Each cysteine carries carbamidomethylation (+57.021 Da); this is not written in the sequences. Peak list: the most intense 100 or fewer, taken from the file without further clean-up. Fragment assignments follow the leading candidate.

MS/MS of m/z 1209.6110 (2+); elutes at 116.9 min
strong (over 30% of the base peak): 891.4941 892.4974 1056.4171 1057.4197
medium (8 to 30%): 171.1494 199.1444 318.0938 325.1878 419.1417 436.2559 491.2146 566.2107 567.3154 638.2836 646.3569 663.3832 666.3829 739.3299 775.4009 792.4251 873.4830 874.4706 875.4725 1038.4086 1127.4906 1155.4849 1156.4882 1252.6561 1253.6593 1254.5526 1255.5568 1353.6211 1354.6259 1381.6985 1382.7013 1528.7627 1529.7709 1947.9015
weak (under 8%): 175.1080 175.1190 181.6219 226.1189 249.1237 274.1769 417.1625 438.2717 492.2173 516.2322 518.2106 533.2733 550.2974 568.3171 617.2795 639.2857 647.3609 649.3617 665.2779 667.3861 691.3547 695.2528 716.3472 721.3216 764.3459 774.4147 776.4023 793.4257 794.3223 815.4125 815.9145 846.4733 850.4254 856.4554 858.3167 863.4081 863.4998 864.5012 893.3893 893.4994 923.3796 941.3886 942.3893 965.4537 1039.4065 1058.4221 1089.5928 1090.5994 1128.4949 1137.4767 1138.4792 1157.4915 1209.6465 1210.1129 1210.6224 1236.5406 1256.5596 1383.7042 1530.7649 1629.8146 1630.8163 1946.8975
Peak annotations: 175.11 = y2 | 274.18 = y3 | 226.12 = b3 | 436.26 = b5 | 550.30 = b6 | 663.38 = b7 | 792.43 = b8 | 891.49 = b9 | 1089.59 = b11 | 1252.66 = b12 | 1381.70 = b13 | 1528.76 = b14 | 1629.81 = b15 | 1946.90 = b18 | 533.27 = b6-NH3 | 646.36 = b7-NH3 | 774.41 = b8-H2O | 775.40 = b8-NH3 | 873.48 = b9-H2O | 874.47 = b9-NH3 | 863.50 = a9 | 318.09 = int SDD | 325.19 = int PLN | 417.16 = int SDDV | 419.14 = int TSDD | 438.27 = int PLNL | 491.21 = int PTYE | 567.32 = int PLNLE | 638.28 = int PTYEF | 666.38 = int PLNLEV | 739.33 = int PTYEFT | 492.22 = int PTYE isotope | 568.32 = int PLNLE isotope | 639.29 = int PTYEF isotope | 647.36 = b7-NH3 isotope | 667.39 = int PLNLEV isotope | 776.40 = b8-NH3 isotope | 793.43 = b8 isotope | 864.50 = a9 isotope | 875.47 = b9-NH3 isotope | 892.50 = b9 isotope | 893.50 = b9 2nd isotope | 1090.60 = b11 isotope | 1253.66 = b12 isotope | 1382.70 = b13 isotope | 1383.70 = b13 2nd isotope | 1529.77 = b14 isotope | 1530.76 = b14 2nd isotope | 1630.82 = b15 isotope | 1947.90 = b18 isotope
Top candidate: GPAPLNLEVPTYEFTSDDVVVVG - 0.98
Formula: C110H168N24O37
Precursor error: +3.0 ppm
Share of listed intensity explained: 58%
Observed mass: 2417.207 Da

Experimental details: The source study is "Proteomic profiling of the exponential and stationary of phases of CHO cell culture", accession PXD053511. The sample was taken from Cricetulus griseus. Cells treated briefly with cycloheximide, pelleted, RIPA lysis with sonication, semi-automated SP3 tryptic digestion; nano-LC C18 (50 cm PepMap) 140 min gradient, Orbitrap Eclipse positive-mode DDA with HCD, Orbitrap MS2. Digestion protease: trypsin. The instrument in this experiment was Orbitrap Eclipse; ions were fragmented by HCD.